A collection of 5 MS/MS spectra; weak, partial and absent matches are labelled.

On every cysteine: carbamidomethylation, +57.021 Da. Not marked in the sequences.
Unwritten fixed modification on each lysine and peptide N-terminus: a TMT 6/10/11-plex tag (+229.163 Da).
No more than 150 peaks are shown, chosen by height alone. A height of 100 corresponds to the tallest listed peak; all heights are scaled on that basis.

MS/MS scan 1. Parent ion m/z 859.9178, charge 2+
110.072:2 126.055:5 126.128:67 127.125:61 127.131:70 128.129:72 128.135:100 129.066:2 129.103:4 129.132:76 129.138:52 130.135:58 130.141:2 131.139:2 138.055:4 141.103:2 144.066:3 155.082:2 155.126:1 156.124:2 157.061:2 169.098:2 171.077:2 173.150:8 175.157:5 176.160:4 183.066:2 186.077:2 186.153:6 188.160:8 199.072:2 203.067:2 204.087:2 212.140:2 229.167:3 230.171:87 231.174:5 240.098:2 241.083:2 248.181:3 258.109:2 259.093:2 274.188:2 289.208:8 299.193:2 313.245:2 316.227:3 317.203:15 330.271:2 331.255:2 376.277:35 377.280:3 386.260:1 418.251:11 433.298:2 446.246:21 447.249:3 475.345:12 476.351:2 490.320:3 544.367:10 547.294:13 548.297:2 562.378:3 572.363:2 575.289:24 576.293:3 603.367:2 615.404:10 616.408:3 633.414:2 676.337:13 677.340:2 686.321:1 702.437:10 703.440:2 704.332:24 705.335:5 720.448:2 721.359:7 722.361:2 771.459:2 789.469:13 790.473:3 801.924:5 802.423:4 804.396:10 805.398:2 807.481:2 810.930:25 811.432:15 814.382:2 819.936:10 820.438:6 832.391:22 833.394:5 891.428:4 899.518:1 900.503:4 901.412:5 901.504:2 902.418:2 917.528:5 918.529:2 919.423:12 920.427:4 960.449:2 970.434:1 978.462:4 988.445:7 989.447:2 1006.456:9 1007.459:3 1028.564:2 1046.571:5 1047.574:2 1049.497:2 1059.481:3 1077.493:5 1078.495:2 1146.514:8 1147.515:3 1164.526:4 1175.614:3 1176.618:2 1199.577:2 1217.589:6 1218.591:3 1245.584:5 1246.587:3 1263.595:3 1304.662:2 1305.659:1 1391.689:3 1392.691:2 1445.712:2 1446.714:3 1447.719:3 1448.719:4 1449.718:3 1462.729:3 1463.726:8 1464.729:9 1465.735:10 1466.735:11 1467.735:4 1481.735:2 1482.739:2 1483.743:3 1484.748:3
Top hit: SEEEQSSAS[+79.9663]VK
P(correct): 85%
Other possibilities: SEEEQSS[+79.9663]ASVK [10%]
Localization is not certain.
Backbone bonds with an ion: 10 of 10
Measured neutral mass: 1717.821 Da
Marked peaks, assuming the first: 128.135 [reporter ion], 230.171 [tag ion], 129.132 [reporter ion], 128.129 [reporter ion], 127.131 [reporter ion], 126.128 [reporter ion], 127.125 [reporter ion], 130.135 [reporter ion], 129.138 [reporter ion], 376.277 [y1], 810.930 [precursor-H3PO4 2+], 704.332 [b4], 575.289 [b3], 832.391 [b5], 446.246 [b2], 811.432 [precursor-H3PO4 2+ isotope], 317.203 [b1], 789.469 [y6-H3PO4], 676.337 [a4], 547.294 [a3], 919.423 [b6], 475.345 [y2], 418.251 [a2], 615.404 [y4-H3PO4], 544.367 [y3-H3PO4], 702.437 [y5-H3PO4], 804.396 [a5], 1006.456 [b7], 1146.514 [b9-H3PO4], 289.208 [a1], 988.445 [b7-H2O], 1245.584 [b10-H3PO4], 1077.493 [b8], 833.394 [b5 isotope], 705.335 [b4 isotope], 231.174 [tag ion isotope], 917.528 [y7-H3PO4], 901.412 [b6-H2O], 1046.571 [y8-H3PO4], 891.428 [a6], 978.462 [a7], 920.427 [b6 isotope], 377.280 [y1 isotope], 1246.587 [b10-H3PO4 isotope], 1147.515 [b9-H3PO4 isotope], 790.473 [y6-H3PO4 isotope], 1007.459 [b7 isotope], 576.293 [b3 isotope], 1175.614 [y9-H3PO4], 1059.481 [b8-H2O], 447.249 [b2 isotope], 616.408 [y4-H3PO4 isotope], 677.340 [a4 isotope], 241.083 [int. EE-H2O], 240.098 [int. EQ-H2O], 805.398 [a5 isotope], 703.440 [y5-H3PO4 isotope], 258.109 [int. EQ], 989.447 [b7-H2O isotope], 259.093 [int. EE], 1049.497 [a8], 548.297 [a3 isotope], 130.141 [reporter ion], 1304.662 [y10-H3PO4], 131.139 [reporter ion], 1078.495 [b8 isotope], 476.351 [y2 isotope], 1047.574 [y8-H3PO4 isotope], 814.382 [b5-H2O], 902.418 [b6-H2O isotope], 1176.618 [y9-H3PO4 isotope], 918.529 [y7-H3PO4 isotope], 1305.659 [y10-H3PO4 isotope], 686.321 [b4-H2O]

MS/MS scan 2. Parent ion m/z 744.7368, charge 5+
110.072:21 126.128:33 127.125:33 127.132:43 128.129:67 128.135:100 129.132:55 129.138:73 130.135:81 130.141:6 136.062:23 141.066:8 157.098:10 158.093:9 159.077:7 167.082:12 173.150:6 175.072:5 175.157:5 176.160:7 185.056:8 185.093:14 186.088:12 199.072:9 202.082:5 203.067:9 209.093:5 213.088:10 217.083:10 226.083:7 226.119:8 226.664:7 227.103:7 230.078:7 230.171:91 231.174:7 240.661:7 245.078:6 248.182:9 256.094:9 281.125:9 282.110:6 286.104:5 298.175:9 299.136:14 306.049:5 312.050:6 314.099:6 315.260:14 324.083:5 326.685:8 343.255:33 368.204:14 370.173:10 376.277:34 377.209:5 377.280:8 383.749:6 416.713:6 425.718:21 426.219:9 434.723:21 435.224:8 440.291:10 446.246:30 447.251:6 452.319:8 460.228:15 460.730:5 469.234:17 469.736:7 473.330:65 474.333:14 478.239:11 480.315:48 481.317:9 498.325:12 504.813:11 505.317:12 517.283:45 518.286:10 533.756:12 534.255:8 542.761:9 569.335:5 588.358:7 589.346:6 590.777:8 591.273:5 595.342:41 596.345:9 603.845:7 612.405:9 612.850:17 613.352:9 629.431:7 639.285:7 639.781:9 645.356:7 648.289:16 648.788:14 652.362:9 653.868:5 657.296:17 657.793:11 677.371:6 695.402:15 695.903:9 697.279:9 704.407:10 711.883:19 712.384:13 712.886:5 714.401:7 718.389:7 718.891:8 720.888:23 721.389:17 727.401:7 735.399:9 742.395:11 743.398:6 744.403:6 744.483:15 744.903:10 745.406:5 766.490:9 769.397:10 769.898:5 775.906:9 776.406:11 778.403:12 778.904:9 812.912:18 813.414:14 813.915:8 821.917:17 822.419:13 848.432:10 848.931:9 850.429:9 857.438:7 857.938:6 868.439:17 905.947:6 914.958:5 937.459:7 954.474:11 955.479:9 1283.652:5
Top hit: not identified
Measured neutral mass: 3718.648 Da

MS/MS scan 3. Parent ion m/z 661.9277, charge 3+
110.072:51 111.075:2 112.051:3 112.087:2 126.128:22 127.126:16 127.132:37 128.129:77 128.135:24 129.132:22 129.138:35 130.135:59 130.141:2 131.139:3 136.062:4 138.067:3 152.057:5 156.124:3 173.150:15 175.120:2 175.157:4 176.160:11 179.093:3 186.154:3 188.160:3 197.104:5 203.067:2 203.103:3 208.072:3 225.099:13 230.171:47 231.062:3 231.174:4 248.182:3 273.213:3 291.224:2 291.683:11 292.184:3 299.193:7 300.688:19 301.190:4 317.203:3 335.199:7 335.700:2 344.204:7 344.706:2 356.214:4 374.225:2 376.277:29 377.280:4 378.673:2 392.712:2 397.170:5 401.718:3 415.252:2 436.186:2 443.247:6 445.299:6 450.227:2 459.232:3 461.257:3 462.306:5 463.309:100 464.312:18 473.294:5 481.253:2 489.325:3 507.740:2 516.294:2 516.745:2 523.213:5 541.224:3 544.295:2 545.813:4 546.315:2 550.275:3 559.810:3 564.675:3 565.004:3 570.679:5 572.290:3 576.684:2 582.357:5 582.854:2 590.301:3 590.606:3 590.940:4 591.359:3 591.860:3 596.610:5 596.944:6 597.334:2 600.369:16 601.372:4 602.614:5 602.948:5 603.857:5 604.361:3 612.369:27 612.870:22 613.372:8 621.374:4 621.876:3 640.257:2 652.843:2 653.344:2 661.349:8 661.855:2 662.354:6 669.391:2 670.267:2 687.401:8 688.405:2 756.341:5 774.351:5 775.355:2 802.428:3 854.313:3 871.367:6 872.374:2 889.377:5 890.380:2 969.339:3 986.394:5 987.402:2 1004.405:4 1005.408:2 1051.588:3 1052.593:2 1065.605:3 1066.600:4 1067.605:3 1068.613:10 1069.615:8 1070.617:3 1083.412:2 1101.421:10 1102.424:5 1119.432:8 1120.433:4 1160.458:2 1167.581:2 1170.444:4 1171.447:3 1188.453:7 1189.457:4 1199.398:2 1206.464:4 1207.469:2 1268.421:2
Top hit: SGS[+79.9663]ES[+79.9663]DDDDSHSK
P(correct): 50%
Other possibilities: S[+79.9663]GSES[+79.9663]DDDDSHSK [40%]
Localization is not certain.
Measured neutral mass: 1982.761 Da
Marked peaks, assuming the first: 463.309 [y2], 128.129 [reporter ion], 130.135 [reporter ion], 110.072 [imm(H)], 230.171 [tag ion], 127.132 [reporter ion], 129.138 [reporter ion], 376.277 [y1], 128.135 [reporter ion], 126.128 [reporter ion], 129.132 [reporter ion], 300.688 [y3 2+], 464.312 [y2 isotope], 127.126 [reporter ion], 600.369 [y3], 225.099 [int. SH], 291.683 [y3-H2O 2+], 687.401 [y4], 344.204 [y4 2+], 335.199 [y4-H2O 2+], 445.299 [y2-H2O], 443.247 [b3-H3PO4], 582.357 [y3-H2O], 523.213 [b3-H2O], 197.104 [int. SH-CO], 301.190 [y3 2+ isotope], 601.372 [y3 isotope], 356.214 [b2-H2O], 231.174 [tag ion isotope], 377.280 [y1 isotope], 317.203 [b1], 572.290 [b4-H3PO4], 401.718 [y5 2+], 802.428 [y5], 854.313 [b6-H3PO4], 231.062 [int. DD], 459.232 [y6 2+], 292.184 [y3-H2O 2+ isotope], 131.139 [reporter ion], 541.224 [b3], 969.339 [b7-H3PO4], 111.075 [imm(H) isotope], 335.700 [y4-H2O 2+ isotope], 669.391 [y4-H2O], 1199.398 [b9-H3PO4], 374.225 [b2], 130.141 [reporter ion], 203.067 [int. DS], 688.405 [y4 isotope], 670.267 [b4], 392.712 [y5-H2O 2+], 344.706 [y4 2+ isotope], 450.227 [y6-H2O 2+], 516.745 [y7 2+], 507.740 [y7-H2O 2+]

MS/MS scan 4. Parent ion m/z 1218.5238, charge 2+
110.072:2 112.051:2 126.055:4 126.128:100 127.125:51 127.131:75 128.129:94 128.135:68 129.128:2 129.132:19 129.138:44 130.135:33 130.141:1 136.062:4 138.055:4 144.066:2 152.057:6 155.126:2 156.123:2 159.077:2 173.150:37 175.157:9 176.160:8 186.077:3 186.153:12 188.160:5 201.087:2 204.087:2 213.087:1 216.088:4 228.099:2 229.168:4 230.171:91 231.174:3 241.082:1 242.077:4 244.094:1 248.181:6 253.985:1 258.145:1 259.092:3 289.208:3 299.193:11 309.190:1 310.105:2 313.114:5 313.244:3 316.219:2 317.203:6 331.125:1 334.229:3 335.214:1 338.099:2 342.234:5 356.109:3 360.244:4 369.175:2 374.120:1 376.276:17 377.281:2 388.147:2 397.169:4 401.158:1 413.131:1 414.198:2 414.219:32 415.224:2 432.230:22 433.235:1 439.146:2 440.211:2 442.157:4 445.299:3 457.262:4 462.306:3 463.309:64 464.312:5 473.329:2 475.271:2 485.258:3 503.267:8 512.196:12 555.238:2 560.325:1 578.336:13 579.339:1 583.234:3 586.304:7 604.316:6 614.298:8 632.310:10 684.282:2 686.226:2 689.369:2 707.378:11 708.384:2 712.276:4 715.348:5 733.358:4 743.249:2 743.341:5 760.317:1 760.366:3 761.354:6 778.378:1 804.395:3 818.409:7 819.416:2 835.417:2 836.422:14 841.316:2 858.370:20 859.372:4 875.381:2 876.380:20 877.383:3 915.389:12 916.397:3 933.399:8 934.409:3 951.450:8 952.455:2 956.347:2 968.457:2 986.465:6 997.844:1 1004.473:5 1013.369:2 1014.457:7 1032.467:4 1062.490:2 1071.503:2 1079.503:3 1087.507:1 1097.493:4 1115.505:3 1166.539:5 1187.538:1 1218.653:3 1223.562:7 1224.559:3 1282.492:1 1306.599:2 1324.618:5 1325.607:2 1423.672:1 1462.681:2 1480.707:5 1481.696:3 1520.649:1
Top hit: S[+79.9663]DAEEDGVTGSQDEEDSK
P(correct): 99%
Backbone bonds with an ion: 17 of 17
Measured neutral mass: 2435.033 Da
Marked peaks: 126.128 [reporter ion], 128.129 [reporter ion], 230.171 [tag ion], 127.131 [reporter ion], 128.135 [reporter ion], 463.309 [y2], 127.125 [reporter ion], 129.138 [reporter ion], 130.135 [reporter ion], 414.219 [b2-H3PO4], 858.370 [b6-H3PO4], 129.132 [reporter ion], 376.276 [y1], 836.422 [y5], 578.336 [y3], 512.196 [b2], 915.389 [b7-H3PO4], 707.378 [y4], 951.450 [y6], 614.298 [b4-H3PO4], 818.409 [y5-H2O], 1014.457 [b8-H3PO4], 1223.562 [y9], 1166.539 [y8], 313.114 [int. SQD-H2O], 1480.707 [y12], 743.341 [b5-H3PO4], 1324.618 [y10], 464.312 [y2 isotope], 859.372 [b6-H3PO4 isotope], 397.169 [b1], 712.276 [b4], 1115.505 [b9-H3PO4], 485.258 [b3-H3PO4], 445.299 [y2-H2O], 916.397 [b7-H3PO4 isotope], 356.109 [int. EED-H2O], 1481.696 [y12 isotope], 231.174 [tag ion isotope], 583.234 [b3], 1224.559 [y9 isotope], 1079.503 [y7], 259.092 [int. EE], 1325.607 [y10 isotope], 1013.369 [b7], 956.347 [b6], 159.077 [int. TG], 1306.599 [y10-H2O], 377.281 [y1 isotope], 841.316 [b5], 684.282 [a4], 1462.681 [y12-H2O], 388.147 [int. GSQD], 708.384 [y4 isotope], 201.087 [int. AE], 369.175 [a1], 689.369 [y4-H2O], 819.416 [y5-H2O isotope], 129.128 [reporter ion], 555.238 [a3], 952.455 [y6 isotope], 415.224 [b2-H3PO4 isotope], 1062.490 [y7-NH3], 560.325 [y3-H2O], 130.141 [reporter ion], 374.120 [int. EED], 579.339 [y3 isotope], 331.125 [int. SQD], 244.094 [int. QD], 241.082 [int. EE-H2O], 1423.672 [y11], 258.145 [int. GVT]

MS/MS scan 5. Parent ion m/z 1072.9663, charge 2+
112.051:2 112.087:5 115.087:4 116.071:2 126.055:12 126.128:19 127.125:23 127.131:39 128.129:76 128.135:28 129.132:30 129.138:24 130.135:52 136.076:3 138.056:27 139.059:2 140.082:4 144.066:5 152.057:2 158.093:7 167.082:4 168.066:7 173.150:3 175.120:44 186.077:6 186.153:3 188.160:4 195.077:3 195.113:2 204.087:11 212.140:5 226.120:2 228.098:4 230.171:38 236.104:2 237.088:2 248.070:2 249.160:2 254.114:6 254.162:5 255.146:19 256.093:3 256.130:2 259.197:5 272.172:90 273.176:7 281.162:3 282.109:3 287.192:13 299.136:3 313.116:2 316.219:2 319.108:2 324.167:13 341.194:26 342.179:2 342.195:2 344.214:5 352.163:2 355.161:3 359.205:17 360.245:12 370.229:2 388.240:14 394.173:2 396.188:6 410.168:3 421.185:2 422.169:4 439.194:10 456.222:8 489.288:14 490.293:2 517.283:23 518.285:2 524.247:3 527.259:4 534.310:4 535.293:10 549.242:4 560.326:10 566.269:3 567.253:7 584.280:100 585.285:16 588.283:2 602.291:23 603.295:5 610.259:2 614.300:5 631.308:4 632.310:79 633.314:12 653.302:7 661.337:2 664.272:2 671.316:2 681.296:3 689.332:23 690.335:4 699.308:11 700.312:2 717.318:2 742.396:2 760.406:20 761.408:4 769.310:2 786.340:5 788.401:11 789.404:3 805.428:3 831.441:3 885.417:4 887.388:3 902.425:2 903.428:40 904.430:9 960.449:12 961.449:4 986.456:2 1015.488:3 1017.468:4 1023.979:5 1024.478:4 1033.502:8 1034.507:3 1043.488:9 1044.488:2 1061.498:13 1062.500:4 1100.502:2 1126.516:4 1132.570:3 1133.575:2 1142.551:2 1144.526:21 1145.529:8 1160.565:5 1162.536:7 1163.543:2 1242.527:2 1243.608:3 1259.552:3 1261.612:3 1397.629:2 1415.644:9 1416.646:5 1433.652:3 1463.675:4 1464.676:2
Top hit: unknown
Measured neutral mass: 2143.918 Da

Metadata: Biological source: Mus musculus. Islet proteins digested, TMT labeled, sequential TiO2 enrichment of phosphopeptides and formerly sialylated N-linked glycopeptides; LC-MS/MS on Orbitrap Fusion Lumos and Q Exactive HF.